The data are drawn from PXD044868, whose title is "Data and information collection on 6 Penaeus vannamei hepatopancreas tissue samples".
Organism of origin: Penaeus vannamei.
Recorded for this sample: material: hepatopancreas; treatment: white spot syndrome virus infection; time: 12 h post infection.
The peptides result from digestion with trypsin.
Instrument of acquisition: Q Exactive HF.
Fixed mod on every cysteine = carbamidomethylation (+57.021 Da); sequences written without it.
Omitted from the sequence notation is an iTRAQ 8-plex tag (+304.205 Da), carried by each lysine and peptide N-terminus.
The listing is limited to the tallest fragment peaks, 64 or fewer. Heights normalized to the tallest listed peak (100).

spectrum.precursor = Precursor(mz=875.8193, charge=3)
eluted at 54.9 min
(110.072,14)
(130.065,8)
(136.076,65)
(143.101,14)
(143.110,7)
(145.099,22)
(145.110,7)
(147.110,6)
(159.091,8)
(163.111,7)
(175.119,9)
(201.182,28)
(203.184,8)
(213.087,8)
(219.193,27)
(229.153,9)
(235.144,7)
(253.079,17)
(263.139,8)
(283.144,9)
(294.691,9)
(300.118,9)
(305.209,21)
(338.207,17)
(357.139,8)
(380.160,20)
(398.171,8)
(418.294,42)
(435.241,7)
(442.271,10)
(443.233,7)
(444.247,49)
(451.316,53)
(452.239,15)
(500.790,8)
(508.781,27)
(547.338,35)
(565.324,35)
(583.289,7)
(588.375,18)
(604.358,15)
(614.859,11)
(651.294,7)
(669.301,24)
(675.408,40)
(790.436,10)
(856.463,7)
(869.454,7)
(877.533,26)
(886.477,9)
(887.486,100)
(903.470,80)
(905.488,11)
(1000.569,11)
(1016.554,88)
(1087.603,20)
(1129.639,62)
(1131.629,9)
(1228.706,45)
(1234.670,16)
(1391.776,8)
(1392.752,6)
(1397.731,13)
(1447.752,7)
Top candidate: LEGPSDLIVYFSLPDSHK - 99%
PTMs: only the fixed ones
Precursor error: +1.9 ppm
Share of listed intensity explained: 68%
Bonds covered: 15 of 17
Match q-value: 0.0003
Protein match: Basement membrane-specific heparan sulfate proteoglycan core protein (C7M84_024880, A0A3R7MHL2)
Position in protein: 396-413
Organism: Penaeus vannamei
Order not fixed by the main ion series: P4-D6
Peak annotations:
110.072,imm(H)
136.076,imm(Y)
213.087,int PD
235.144,int VY-CO
263.139,int VY
294.691,y2++
300.118,int PSD
338.207,y3++
357.139,int GPSD
380.160,int YFS-H2O
398.171,int YFS
418.294,b1
435.241,y5-H2O++
444.247,y5++
451.316,y1
500.790,y6++
547.338,b2
588.375,y2
604.358,b3
675.408,y3
790.436,y4
887.486,y5
903.470,b6
1000.569,y6
1016.554,b7
1087.603,y7
1129.639,b8
1228.706,b9
1234.670,y8
1391.776,b10
1397.731,y9